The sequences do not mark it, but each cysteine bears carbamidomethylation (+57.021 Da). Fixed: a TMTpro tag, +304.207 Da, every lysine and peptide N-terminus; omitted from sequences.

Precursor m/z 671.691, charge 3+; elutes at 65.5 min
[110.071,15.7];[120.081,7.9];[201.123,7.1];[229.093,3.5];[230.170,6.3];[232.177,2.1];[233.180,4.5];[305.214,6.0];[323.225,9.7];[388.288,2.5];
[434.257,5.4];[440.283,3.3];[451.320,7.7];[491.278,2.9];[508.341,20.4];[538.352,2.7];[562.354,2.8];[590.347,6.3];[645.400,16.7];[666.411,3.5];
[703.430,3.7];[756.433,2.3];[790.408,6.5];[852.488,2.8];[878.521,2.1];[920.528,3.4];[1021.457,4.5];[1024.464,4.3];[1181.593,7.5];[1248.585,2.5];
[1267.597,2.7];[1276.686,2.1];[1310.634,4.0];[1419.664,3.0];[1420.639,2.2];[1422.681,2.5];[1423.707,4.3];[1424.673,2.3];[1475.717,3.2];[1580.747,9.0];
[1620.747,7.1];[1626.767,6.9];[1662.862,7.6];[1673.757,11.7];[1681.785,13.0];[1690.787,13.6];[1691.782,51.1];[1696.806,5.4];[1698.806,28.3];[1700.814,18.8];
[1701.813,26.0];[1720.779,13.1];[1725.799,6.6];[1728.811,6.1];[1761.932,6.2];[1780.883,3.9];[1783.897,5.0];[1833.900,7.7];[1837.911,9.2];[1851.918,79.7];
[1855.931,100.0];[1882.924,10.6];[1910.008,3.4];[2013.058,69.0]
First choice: EGVIECSFVQSK, carrying a sodium ion in place of a proton (+21.982 Da) at an undetermined site - tentative
Observed mass: 2012.051 Da
Explained peaks:
[110.071,15.7] [?];[120.081,7.9] [imm(F)];[201.123,7.1] [?];[229.093,3.5] [?];[230.170,6.3] [?];[232.177,2.1] [?];[233.180,4.5] [?];[305.214,6.0] [tag ion];[323.225,9.7] [?];[388.288,2.5] [?];
[434.257,5.4] [b1+];[440.283,3.3] [?];[451.320,7.7] [y1+];[491.278,2.9] [b2+];[508.341,20.4] [?];[538.352,2.7] [y2+];[562.354,2.8] [a3+];[590.347,6.3] [b3+];[645.400,16.7] [?];[666.411,3.5] [y3+];
[703.430,3.7] [b4+];[756.433,2.3] [?];[790.408,6.5] [y11++];[852.488,2.8] [?];[878.521,2.1] [?];[920.528,3.4] [?];[1021.457,4.5] [?];[1024.464,4.3] [?];[1181.593,7.5] [?];[1248.585,2.5] [b8+];
[1267.597,2.7] [?];[1276.686,2.1] [?];[1310.634,4.0] [y8+];[1419.664,3.0] [?];[1420.639,2.2] [?];[1422.681,2.5] [?];[1423.707,4.3] [y9+];[1424.673,2.3] [?];[1475.717,3.2] [b10+];[1580.747,9.0] [?];
[1620.747,7.1] [?];[1626.767,6.9] [?];[1662.862,7.6] [?];[1673.757,11.7] [?];[1681.785,13.0] [?];[1690.787,13.6] [?];[1691.782,51.1] [?];[1696.806,5.4] [?];[1698.806,28.3] [?];[1700.814,18.8] [?];
[1701.813,26.0] [?];[1720.779,13.1] [?];[1725.799,6.6] [?];[1728.811,6.1] [?];[1761.932,6.2] [?];[1780.883,3.9] [?];[1783.897,5.0] [?];[1833.900,7.7] [?];[1837.911,9.2] [?];[1851.918,79.7] [?];
[1855.931,100.0] [?];[1882.924,10.6] [?];[1910.008,3.4] [?];[2013.058,69.0] [parent+]

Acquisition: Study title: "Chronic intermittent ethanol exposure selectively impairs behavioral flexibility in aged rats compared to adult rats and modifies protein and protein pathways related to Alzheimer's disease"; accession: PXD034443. Sample organism: Rattus norvegicus. Sample details: material: hippocampus; time: aged (70 weeks old at start); tmt mix: ethanol gavage and water gavage rats; fraction: 1. The proteins underwent trypsin digestion. Run on Q Exactive HF.